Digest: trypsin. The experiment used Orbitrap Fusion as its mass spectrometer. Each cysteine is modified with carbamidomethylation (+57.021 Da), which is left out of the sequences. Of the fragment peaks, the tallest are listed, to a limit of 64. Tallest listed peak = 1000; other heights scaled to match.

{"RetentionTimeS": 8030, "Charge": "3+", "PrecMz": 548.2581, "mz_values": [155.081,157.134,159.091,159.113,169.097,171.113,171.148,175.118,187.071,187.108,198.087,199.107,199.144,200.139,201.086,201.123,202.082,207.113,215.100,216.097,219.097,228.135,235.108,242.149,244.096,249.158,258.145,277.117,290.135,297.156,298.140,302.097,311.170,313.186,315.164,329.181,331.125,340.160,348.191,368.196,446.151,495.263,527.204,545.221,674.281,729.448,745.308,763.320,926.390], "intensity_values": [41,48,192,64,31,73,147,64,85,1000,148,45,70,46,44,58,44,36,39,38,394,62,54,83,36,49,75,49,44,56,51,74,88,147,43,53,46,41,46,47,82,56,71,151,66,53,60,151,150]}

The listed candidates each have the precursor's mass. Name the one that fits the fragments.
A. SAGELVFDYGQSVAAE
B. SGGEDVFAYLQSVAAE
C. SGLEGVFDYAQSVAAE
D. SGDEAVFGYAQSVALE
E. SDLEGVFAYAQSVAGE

Best fit: B
Matches (b and y ions) = 3 for A, 8 for B, 3 for C, 2 for D and 0 for E.

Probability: 0.99
Fragment annotation: 201.086: y2-H2O | 202.082: b3 | 219.097: y2 | 242.149: VAA internal | 258.145: SVA internal | 290.135: y3 | 297.156: QSV-H2O internal | 302.097: GED internal | 311.170: LQS-H2O internal | 315.164: QSV internal | 329.181: LQS internal | 331.125: b4 | 348.191: AYL internal | 446.151: b5 | 495.263: FAYL internal | 527.204: b6-H2O | 545.221: b6 | 674.281: b7-H2O | 745.308: b8-H2O | 763.320: b8 | 926.390: b9